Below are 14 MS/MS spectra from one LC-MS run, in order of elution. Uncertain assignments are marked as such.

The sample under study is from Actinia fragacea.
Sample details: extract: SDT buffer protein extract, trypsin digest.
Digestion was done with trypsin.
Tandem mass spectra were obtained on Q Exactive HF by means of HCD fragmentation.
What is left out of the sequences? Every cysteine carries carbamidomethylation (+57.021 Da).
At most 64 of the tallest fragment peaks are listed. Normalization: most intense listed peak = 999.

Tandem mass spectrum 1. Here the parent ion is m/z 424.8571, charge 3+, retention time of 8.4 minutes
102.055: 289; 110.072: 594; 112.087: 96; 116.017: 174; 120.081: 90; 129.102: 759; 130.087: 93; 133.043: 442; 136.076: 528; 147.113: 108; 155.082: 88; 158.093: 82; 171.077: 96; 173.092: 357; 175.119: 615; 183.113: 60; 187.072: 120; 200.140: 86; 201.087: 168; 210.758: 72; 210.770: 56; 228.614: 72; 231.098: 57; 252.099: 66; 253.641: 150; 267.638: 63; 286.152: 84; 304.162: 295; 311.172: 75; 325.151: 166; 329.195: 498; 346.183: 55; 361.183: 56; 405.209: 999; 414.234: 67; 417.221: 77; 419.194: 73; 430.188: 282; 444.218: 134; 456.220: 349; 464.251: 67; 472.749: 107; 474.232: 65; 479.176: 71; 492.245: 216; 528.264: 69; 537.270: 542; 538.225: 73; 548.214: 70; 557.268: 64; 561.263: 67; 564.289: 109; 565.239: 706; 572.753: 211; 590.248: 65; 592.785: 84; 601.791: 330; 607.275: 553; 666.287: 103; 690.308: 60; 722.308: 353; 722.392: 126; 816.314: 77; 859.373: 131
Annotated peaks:
175.119  y1 +R
304.162  y2 +E
405.209  y3 +T
565.239  y4 +C
666.287  y5 +T
200.140  b2 +KA
492.245  b4 +EY
607.275  b5 +D
158.093  y1-NH3
286.152  y2-H2O
548.214  y4-NH3
183.113  b2-NH3
311.172  b3-H2O
474.232  b4-H2O
590.248  b5-NH3
690.308  b6-H2O
464.251  a4
479.176  int AEYD
102.055  immonium E
112.087  immonium R-NH3
133.043  immonium C(cam)
136.076  immonium Y
Top candidate: KAEYDTCTER
How sure: almost certain, 99%
Modifications: only the fixed ones
Theoretical neutral mass: 1271.5452 Da
Share of listed intensity explained: 44%
Backbone bonds with an ion: 7 of 9
From protein: Cytochrome b-c1 complex subunit 6, mitochondrial-like (LOC116295505, A0A6P8HS37)
Order taken from the database: K1-A2, E3-Y4

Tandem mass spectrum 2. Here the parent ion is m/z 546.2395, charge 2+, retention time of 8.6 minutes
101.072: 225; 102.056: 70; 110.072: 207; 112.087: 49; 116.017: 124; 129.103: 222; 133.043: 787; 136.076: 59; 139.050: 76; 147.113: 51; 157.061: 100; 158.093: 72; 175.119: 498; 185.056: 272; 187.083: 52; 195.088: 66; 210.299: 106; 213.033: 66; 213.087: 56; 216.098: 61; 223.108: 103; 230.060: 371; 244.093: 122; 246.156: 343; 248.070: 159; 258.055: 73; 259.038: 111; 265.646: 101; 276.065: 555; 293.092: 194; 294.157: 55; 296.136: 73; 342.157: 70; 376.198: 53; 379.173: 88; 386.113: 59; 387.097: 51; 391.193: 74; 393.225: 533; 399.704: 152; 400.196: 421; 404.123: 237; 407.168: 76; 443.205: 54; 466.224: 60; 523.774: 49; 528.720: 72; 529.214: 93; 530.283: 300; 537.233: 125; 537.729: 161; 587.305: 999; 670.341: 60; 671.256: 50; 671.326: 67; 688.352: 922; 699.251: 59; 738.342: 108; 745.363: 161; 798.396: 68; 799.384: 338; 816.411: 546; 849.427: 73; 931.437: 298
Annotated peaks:
175.119  y1 +R
246.156  y2 +A
393.225  y3 +F
530.283  y4 +H
265.646  y4^2
587.305  y5 +G
294.157  y5^2
931.437  y8 +Q[+0.9840]QS
466.224  y8^2
699.251  b6
158.093  y1-NH3
376.198  y3-NH3
133.043  a1
671.256  a6
537.233  precursor-H2O^2
537.729  precursor-NH3^2
342.157  int GHF
101.072  immonium Q
110.072  immonium H
112.087  immonium R-NH3
Top candidate: CQ[+0.9840]QSGHFAR
How sure: more likely than not, 70%
Next best: CQQ[+0.9840]SGHFAR, less likely, 25%
The fragments leave the site open.
From protein: RNA helicase (LOC116298175, A0A6P8I1J2)

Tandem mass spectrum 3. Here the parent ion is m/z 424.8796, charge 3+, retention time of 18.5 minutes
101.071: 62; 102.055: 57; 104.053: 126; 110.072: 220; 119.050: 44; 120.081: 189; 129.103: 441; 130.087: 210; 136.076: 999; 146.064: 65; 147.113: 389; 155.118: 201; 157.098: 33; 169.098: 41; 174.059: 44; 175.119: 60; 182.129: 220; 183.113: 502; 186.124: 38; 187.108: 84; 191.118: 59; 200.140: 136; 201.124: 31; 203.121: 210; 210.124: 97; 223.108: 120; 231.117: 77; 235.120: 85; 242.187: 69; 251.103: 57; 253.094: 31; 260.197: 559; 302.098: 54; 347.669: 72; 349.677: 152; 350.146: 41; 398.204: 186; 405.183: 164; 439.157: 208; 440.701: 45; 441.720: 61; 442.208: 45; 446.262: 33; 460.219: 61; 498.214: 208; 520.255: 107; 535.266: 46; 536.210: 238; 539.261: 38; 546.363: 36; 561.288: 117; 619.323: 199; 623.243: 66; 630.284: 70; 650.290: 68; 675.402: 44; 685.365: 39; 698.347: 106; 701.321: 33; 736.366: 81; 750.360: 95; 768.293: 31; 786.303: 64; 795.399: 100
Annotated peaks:
147.113  y1 +K
260.197  y2 +L
446.262  y4 +AD
561.288  y5 +D
698.347  y6 +H
349.677  y6^2
795.399  y7 +P
398.204  y7^2
441.720  y8^2 +S
129.103  y1-H2O
130.087  y1-NH3
242.187  y2-H2O
210.124  b2-H2O
460.219  b4-H2O
347.669  b6-H2O^2
405.183  b7-H2O^2
440.701  b8-H2O^2
498.214  b9-H2O^2
101.071  a1
200.140  a2
223.108  int YS-CO
235.120  int PH
251.103  int YS
253.094  int HD
302.098  int DAD
350.146  int PHD
439.157  int HDAD
536.210  int PHDAD
110.072  immonium H
136.076  immonium Y
Top candidate: QVYSPHDADLK
How sure: more likely than not, 75%
Next best: another sequence or form, less likely, 25%

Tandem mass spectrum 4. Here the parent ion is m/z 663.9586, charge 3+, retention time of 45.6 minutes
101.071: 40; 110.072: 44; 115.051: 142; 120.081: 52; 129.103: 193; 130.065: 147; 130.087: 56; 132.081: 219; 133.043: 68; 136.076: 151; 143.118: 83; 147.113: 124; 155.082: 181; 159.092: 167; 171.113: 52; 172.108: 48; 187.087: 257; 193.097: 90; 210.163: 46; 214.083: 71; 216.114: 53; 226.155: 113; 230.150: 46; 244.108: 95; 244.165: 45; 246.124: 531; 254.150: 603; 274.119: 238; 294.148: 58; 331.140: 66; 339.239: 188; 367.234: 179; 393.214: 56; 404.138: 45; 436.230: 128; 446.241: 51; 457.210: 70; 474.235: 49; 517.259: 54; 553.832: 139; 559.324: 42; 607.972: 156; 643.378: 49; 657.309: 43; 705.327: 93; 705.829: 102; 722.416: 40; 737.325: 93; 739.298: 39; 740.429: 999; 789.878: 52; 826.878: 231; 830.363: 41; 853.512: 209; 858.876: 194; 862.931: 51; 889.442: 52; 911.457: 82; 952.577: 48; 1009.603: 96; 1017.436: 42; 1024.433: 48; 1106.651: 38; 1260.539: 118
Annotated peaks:
147.113  y1 +K
294.148  y2 +M[+15.9949]
457.210  y3 +Y
657.309  y10^2
737.325  y11^2 +C
830.363  y12^2 +W
858.876  y13^2 +G
274.119  b2 +SW
331.140  b3 +G
129.103  y1-H2O
130.087  y1-NH3
230.150  y2-CH4SO
393.214  y3-CH4SO
705.327  y11-CH4SO^2
826.878  y13-CH4SO^2
246.124  a2
404.138  int GWC
101.071  immonium Q
133.043  immonium C(cam)
136.076  immonium Y
159.092  immonium W
705.829  y11-CH4SO^2 iso1
Top candidate: SWGWCTQQD[+14.0157]RVDYM[+15.9949]K
How sure: less likely, 35%
Next best: SWGWCTQQDRVD[+14.0157]YM[+15.9949]K, less likely, 35%; SWGWCTQQDR[+14.0157]VDYM[+15.9949]K, less likely, 20%
The fragments leave the site open.
From protein: Metalloendopeptidase (LOC116290089, A0A6P8HBG8)

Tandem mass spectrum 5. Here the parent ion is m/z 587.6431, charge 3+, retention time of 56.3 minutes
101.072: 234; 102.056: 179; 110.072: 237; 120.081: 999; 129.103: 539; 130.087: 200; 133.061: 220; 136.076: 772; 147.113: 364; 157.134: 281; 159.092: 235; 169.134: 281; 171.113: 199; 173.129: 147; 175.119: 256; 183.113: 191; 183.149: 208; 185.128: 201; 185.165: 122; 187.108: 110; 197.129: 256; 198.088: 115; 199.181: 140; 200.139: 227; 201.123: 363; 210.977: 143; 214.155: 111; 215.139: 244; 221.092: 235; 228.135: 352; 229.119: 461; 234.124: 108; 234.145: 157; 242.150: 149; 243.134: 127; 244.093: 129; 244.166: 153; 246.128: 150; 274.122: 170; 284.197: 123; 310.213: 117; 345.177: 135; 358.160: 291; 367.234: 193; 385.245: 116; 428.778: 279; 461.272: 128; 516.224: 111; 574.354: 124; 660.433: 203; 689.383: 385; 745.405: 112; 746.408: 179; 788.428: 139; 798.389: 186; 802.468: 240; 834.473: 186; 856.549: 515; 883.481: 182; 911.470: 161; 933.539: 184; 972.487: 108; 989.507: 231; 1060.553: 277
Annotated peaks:
147.113  y1 +K
234.145  y2 +S
461.272  y4 +VQ
574.354  y5 +L
689.383  y6 +D
802.468  y7 +I
274.122  b2 +CL
516.224  b4 +QN
129.103  y1-H2O
130.087  y1-NH3
345.177  y3-NH3
246.128  a2
101.072  immonium Q
Top candidate: CLQNSQNLIDLVQSK as its M+1 isotope
How sure: highly likely, 90%
Modifications: only the fixed ones
Theoretical neutral mass: 1758.8934 Da
Share of listed intensity explained: 20%
Backbone bonds with an ion: 8 of 14
From protein: Uncharacterized protein LOC116291000 (LOC116291000, A0A6P8HMV8)
Order taken from the database: C1-L2, Q3-N4, S5-L8, V12-Q13

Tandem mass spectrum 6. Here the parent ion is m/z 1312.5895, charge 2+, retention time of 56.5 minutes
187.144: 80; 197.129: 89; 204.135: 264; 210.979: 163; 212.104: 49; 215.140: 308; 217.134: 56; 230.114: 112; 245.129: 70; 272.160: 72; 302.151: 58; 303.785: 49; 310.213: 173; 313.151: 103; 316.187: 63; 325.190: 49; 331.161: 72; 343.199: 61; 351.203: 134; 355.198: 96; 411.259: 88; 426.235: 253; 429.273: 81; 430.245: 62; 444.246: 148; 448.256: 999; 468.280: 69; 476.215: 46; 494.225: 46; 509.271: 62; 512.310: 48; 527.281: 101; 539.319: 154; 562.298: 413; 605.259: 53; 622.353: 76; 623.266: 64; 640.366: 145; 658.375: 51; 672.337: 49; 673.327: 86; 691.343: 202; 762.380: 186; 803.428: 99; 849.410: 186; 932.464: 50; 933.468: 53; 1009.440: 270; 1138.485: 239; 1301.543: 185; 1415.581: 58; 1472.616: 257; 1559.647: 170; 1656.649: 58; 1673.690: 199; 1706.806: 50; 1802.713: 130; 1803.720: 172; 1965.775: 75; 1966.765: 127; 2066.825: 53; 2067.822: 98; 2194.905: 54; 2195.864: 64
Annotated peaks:
204.135  y2 +GK
351.203  y3 +F
448.256  y4 +P
562.298  y5 +N
691.343  y6 +E
762.380  y7 +A
849.410  y8 +S
1009.440  y9 +C
1138.485  y10 +E
1301.543  y11 +Y
1415.581  y12 +N
1472.616  y13 +G
1559.647  y14 +S
1673.690  y15 +N
1802.713  y16 +E
1965.775  y17 +Y
2066.825  y18 +T
2194.905  y20 +GA
215.140  b2 +LT
429.273  b4 +IT
658.375  b7 +GAT
430.245  y4-H2O
673.327  y6-H2O
1656.649  y15-NH3
197.129  b2-H2O
310.213  b3-H2O
411.259  b4-H2O
468.280  b5-H2O
539.319  b6-H2O
640.366  b7-H2O
803.428  b8-H2O
932.464  b9-H2O
187.144  a2
212.104  int NP
217.134  int PF-CO
230.114  int TGA
245.129  int PF
272.160  int ITG
302.151  int PFG
316.187  int TIT
331.161  int TGAT
343.199  int ITGA
933.468  b9-H2O iso1
1803.720  y16 iso1
1966.765  y17 iso1
2067.822  y18 iso1
Top candidate: LTITGATYENSGNYECSAENPFGK as its M+1 isotope
How sure: almost certain, 99%
Modifications: only the fixed ones
Theoretical neutral mass: 2622.1544 Da
Share of listed intensity explained: 82%
Backbone bonds with an ion: 19 of 23
From protein: Sushi, von Willebrand factor type A, EGF and pentraxin domain-containing protein 1-like (LOC116304347, A0A6P8IUS3)
Order taken from the database: L1-T2, I3-T4, G5-A6, G23-K24

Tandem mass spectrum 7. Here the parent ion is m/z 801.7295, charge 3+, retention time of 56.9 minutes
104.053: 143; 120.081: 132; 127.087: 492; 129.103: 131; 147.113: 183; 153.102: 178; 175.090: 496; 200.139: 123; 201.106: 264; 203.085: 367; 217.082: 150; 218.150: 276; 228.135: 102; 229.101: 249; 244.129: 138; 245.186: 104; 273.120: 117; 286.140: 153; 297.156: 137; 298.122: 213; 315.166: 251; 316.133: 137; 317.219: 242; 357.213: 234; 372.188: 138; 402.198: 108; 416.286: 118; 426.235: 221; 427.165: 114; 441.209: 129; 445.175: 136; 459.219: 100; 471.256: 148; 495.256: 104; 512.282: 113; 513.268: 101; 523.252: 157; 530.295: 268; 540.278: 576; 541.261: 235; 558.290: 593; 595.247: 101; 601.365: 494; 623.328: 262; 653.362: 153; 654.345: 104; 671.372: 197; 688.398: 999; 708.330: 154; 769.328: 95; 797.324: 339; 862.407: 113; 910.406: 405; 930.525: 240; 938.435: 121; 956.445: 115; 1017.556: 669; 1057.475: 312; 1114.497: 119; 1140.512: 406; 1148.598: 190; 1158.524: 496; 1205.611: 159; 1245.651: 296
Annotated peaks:
147.113  y1 +K
218.150  y2 +A
317.219  y3 +V
416.286  y4 +V
601.365  y6 +GQ
688.398  y7 +S
930.525  y9 +EL
1017.556  y10 +S
1148.598  y11 +M
1245.651  y12 +P
623.328  y12^2
203.085  b2 +AM
910.406  b8
1057.475  b9 +F
1158.524  b10 +T
129.103  y1-H2O
200.139  y2-H2O
671.372  y7-NH3
1140.512  b10-H2O
175.090  a2
201.106  int PM-CO
217.082  int SE
228.135  int QV
229.101  int PM
273.120  int SGQ
298.122  int PMS-H2O
316.133  int PMS
372.188  int SGQV
445.175  int PMSE
104.053  immonium M
120.081  immonium F
Top candidate: AMAEE[+14.0157]QHVFTPMSELSGQVVAK
How sure: less likely, 30%
Next best: AMAE[+14.0157]EQHVFTPMSELSGQVVAK, less likely, 30%; another sequence or form, about even, 40%
The fragments leave the site open.

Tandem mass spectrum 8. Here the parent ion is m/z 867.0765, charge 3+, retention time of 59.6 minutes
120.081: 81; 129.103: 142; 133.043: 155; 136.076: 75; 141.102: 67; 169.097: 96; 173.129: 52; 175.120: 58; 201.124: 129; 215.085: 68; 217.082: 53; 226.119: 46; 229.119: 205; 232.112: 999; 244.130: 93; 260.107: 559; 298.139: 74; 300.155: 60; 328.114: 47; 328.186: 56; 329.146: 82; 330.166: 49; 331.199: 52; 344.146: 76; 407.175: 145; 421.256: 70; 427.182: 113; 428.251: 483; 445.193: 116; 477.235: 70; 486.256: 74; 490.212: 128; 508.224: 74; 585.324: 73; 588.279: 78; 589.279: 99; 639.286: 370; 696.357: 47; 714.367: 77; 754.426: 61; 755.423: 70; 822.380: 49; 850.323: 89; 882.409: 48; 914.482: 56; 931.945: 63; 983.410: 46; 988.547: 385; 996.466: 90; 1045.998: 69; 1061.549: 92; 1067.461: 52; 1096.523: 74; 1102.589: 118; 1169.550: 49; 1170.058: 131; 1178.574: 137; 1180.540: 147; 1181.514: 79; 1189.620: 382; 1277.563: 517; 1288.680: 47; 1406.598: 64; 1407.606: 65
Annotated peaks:
331.199  y3 +PSK
428.251  y4 +P
588.279  y5 +C
822.380  y7 +SF
1277.563  y11
639.286  y11^2
1406.598  y12 +E
1169.550  y20^2
260.107  b2 +CV
407.175  b3 +F
508.224  b4 +T
931.945  b16^2
129.103  y1-H2O
490.212  b4-H2O
589.279  b5-H2O
996.466  b17-H2O^2
133.043  a1
232.112  a2
173.129  int TV-CO
201.124  int TV
229.119  int VE
244.130  int DK
328.186  int VEV
330.166  int TVE
477.235  int FTVE
486.256  int LDKE
120.081  immonium F
1170.058  y20^2 iso1
1407.606  y12 iso1
Top candidate: CVFTVEVLDKEPPTCSFCPPSK as its M+2 isotope
How sure: highly likely, 90%
Modifications: only the fixed ones
Theoretical neutral mass: 2596.2012 Da
Share of listed intensity explained: 61%
Backbone bonds with an ion: 10 of 21
From protein: Sushi, von Willebrand factor type A, EGF and pentraxin domain-containing protein 1-like (LOC116298780, A0A6P8ID34)
Order taken from the database: C1-V2, V5-K10, P12-C15, P20-K22

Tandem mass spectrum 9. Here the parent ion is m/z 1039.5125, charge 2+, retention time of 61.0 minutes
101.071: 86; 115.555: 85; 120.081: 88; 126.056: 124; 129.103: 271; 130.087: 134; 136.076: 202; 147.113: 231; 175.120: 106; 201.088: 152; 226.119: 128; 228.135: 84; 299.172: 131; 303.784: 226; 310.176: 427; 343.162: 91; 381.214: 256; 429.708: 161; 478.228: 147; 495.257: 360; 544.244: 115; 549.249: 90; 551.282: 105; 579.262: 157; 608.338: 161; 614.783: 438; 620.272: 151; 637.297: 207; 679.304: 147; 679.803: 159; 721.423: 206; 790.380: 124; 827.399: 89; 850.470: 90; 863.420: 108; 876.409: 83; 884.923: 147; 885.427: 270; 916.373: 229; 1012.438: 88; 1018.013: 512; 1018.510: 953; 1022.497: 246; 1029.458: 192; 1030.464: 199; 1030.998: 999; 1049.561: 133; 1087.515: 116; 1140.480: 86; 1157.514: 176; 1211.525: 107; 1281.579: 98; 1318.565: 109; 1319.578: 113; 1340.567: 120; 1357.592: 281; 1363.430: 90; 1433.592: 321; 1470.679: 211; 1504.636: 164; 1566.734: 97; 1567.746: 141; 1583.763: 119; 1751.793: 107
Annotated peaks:
147.113  y1 +K
310.176  y2 +Y
381.214  y3 +A
495.257  y4 +N
608.338  y5 +L
721.423  y6 +L
850.470  y7 +E
1049.561  y9 +QA
544.244  b4
916.373  b7 +ENE
1029.458  b8 +L
1157.514  b9 +Q
579.262  b9^2
614.783  b10^2 +A
1357.592  b11 +E
679.304  b11^2
1470.679  b12 +L
1583.763  b13 +L
884.923  b15^2 +NA
129.103  y1-H2O
130.087  y1-NH3
478.228  y4-NH3
1012.438  b8-NH3
1140.480  b9-NH3
1211.525  b10-NH3
1340.567  b11-NH3
1566.734  b13-NH3
1751.793  b15-NH3
876.409  b15-NH3^2
1030.998  precursor-NH3^2
201.088  int AE
228.135  int LN
299.172  int LNA
101.071  immonium Q
136.076  immonium Y
679.803  b11^2 iso1
885.427  b15^2 iso1
1030.464  b8 iso1
1567.746  b13-NH3 iso1
Top candidate: [+43.0058]-SQERENELQAELLNAYK
How sure: more likely than not, 70%
Next best: another sequence or form, less likely, 30%

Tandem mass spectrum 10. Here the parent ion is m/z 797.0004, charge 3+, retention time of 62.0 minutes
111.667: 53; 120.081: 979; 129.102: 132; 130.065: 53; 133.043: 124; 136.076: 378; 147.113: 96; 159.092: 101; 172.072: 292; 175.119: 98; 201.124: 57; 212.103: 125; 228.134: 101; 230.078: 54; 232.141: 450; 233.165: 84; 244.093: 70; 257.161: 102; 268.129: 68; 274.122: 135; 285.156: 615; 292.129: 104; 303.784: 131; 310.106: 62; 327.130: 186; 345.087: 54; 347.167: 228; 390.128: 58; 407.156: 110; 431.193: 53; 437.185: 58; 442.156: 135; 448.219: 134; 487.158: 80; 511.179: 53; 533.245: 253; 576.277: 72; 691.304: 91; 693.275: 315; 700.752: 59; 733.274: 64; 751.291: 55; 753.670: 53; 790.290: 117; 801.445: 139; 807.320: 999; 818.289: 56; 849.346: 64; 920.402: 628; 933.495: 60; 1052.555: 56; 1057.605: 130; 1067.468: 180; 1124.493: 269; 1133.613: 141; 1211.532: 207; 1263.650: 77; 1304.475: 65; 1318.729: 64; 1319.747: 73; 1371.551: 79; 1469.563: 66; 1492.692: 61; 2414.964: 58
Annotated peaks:
175.119  y1 +R
232.141  y2 +G
347.167  y3 +D
533.245  y4 +W
693.275  y5 +C
807.320  y6 +N
920.402  y7 +I
1067.468  y8 +F
1124.493  y9 +G
1211.532  y10 +S
1371.551  y11 +C
849.346  y14^2 +PND
172.072  b2 +NG
285.156  b3 +L
448.219  b4 +Y
576.277  b5 +Q
691.304  b6 +D
790.290  y6-NH3
1469.563  y12-NH3
268.129  b3-NH3
431.193  b4-NH3
1304.475  b12-NH3
257.161  a3
212.103  int PN
228.134  int IN
230.078  int ND
244.093  int QD
292.129  int YQ
327.130  int DPN
407.156  int YQD
442.156  int DPND
487.158  int PNDC
120.081  immonium F
133.043  immonium C(cam)
136.076  immonium Y
159.092  immonium W
Top candidate: NGLYQDPNDCSGFINCWDGR as its M+1 isotope
How sure: almost certain, 99%
Modifications: only the fixed ones
Theoretical neutral mass: 2386.9695 Da
Share of listed intensity explained: 79%
Backbone bonds with an ion: 16 of 19
From protein: Chitin-binding domain protein cbd-1-like (LOC116308686, A0A6P8J5N5)
Order taken from the database: N1-G2, P7-D9

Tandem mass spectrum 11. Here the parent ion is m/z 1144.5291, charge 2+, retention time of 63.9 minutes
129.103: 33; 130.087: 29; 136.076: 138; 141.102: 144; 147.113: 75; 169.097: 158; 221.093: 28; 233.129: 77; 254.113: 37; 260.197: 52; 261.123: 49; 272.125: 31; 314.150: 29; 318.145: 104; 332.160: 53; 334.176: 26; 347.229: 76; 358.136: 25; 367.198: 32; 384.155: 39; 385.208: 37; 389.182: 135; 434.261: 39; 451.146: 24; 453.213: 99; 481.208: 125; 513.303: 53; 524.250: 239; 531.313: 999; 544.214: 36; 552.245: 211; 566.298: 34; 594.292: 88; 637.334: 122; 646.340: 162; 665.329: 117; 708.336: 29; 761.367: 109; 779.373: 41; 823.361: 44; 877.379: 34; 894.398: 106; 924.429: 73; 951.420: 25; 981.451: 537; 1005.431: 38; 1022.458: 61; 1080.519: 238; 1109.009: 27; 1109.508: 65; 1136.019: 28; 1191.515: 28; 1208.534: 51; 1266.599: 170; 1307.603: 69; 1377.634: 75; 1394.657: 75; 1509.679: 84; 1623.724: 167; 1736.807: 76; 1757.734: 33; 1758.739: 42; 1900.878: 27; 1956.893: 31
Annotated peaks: none
Top candidate: unknown

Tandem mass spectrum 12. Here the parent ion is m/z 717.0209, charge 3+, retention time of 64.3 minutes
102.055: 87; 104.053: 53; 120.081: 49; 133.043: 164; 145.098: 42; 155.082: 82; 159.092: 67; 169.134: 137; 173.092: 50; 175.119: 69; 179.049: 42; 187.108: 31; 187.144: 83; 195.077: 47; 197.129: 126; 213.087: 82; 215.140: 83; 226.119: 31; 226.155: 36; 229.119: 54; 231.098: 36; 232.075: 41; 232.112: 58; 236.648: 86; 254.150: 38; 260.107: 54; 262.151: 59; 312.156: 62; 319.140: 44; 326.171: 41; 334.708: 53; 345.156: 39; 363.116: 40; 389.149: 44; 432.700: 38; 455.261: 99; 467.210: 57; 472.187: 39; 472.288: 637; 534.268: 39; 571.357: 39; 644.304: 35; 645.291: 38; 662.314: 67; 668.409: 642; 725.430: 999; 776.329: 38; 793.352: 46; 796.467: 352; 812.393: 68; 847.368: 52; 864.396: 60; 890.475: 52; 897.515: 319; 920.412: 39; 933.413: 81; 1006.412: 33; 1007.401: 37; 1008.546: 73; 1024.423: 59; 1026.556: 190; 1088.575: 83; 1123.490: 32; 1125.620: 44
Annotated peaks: none
Top candidate: none found

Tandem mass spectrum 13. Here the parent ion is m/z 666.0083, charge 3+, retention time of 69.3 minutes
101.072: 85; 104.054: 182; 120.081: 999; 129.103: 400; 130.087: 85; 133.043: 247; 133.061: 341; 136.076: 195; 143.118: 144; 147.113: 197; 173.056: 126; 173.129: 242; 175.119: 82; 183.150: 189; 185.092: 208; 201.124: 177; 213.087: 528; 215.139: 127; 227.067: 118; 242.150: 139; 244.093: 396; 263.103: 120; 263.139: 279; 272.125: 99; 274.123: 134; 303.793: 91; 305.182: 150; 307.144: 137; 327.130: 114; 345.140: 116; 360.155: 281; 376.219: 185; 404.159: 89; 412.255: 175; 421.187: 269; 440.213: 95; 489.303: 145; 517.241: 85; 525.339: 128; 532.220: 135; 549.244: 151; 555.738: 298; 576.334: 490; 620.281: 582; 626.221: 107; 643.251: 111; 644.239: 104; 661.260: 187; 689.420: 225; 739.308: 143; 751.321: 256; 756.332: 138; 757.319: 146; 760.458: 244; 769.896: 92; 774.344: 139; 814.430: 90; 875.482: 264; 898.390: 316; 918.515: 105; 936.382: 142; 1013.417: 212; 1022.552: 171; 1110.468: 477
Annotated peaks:
147.113  y1 +K
305.182  y3 +GT
376.219  y4 +A
489.303  y5 +L
576.334  y6 +S
689.420  y7 +L
760.458  y8 +A
875.482  y9 +D
1022.552  y10 +F
244.093  b2 +DQ
345.140  b3 +T
814.430  b7
129.103  y1-H2O
130.087  y1-NH3
227.067  b2-NH3
327.130  b3-H2O
242.150  int LAG
421.187  int LCF
101.072  immonium Q
120.081  immonium F
133.043  immonium C(cam)
Top candidate: DQTVKD[+14.0157]LCFDALSLAGTK
How sure: about even, 60%
Next best: DQTVK[+14.0157]DLCFDALSLAGTK, less likely, 10%; another sequence or form, less likely, 30%
The fragments leave the site open.

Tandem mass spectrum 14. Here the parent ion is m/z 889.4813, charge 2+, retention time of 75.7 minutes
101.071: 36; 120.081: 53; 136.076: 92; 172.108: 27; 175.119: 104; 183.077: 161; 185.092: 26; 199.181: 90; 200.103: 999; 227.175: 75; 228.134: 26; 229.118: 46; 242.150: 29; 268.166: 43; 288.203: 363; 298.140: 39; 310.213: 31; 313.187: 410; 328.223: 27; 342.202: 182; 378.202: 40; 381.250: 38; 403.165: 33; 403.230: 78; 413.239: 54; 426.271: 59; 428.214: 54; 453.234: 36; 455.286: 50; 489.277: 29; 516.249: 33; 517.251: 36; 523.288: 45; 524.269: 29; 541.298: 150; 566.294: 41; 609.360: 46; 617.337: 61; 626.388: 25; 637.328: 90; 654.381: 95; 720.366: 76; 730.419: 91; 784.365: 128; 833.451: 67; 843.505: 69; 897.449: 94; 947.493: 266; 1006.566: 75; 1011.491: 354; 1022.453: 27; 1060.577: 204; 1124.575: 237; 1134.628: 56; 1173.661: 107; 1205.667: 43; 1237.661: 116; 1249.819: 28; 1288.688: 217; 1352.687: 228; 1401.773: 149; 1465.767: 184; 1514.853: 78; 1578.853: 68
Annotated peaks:
175.119  y1 +R
288.203  y2 +L
403.230  y3 +D
566.294  y4 +Y
637.328  y5 +A
784.365  y6 +M[+15.9949]
897.449  y7 +L
1011.491  y8 +N
1124.575  y9 +I
1237.661  y10 +L
1352.687  y11 +D
1465.767  y12 +L
1578.853  y13 +I
200.103  b2 +AQ
313.187  b3 +I
426.271  b4 +L
541.298  b5 +D
654.381  b6 +L
720.366  y6-CH4SO
833.451  y7-CH4SO
947.493  y8-CH4SO
1060.577  y9-CH4SO
1173.661  y10-CH4SO
1288.688  y11-CH4SO
1401.773  y12-CH4SO
1514.853  y13-CH4SO
183.077  b2-NH3
523.288  b5-H2O
524.269  b5-NH3
172.108  a2
626.388  a6
199.181  int IL-CO
227.175  int IL
228.134  int IN
229.118  int LD
242.150  int QI
342.202  int ILD
455.286  int ILDL
101.071  immonium Q
136.076  immonium Y
Top candidate: AQILDLINLM[+15.9949]AYDLR
How sure: almost certain, 99%
Modifications: oxidation on M10
Theoretical neutral mass: 1776.9444 Da
Share of listed intensity explained: 85%
Backbone bonds with an ion: 13 of 14
From protein: Acidic mammalian chitinase-like (LOC116307680, A0A6P8J1N3)
Order taken from the database: A1-Q2